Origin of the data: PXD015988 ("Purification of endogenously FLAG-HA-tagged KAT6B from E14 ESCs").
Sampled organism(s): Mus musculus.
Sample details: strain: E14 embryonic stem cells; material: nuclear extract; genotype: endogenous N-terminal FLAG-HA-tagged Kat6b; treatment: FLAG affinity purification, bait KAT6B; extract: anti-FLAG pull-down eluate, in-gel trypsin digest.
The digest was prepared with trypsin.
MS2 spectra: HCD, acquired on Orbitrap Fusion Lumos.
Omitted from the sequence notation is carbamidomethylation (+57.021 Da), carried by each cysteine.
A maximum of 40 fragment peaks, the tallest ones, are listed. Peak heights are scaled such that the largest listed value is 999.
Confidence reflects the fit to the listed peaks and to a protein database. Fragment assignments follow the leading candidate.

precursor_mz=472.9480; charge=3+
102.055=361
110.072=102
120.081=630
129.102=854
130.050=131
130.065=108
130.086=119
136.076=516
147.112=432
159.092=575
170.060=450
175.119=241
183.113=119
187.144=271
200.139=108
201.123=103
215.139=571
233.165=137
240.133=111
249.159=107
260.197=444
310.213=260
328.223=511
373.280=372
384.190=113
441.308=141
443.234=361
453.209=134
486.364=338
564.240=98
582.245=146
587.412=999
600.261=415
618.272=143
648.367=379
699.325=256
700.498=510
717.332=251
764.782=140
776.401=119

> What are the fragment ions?
| m/z | ion |
|---|---|
| 147.11 | y1 +K |
| 260.20 | y2 +L |
| 373.28 | y3 +L |
| 187.14 | y3++ |
| 486.36 | y4 +L |
| 587.41 | y5 +T |
| 700.50 | y6 +L |
| 618.27 | b6 |
| 129.10 | y1-H2O |
| 130.09 | y1-NH3 |
| 240.13 | b2-H2O |
| 384.19 | b4-H2O |
| 600.26 | b6-H2O |
| 699.33 | b7-H2O |
| 102.06 | a1 |
| 215.14 | int. LT |
| 310.21 | int. LTL-H2O |
| 328.22 | int. LTL |
| 441.31 | int. LTLL |

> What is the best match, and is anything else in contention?
EKSGSEVLTLLLK 99%

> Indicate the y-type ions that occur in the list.
y1, y2, y3, y4, y5 and y6.

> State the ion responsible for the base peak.
Peak m/z 587.412 -> y5: the last 5 residues (TLLLK), charge 1+.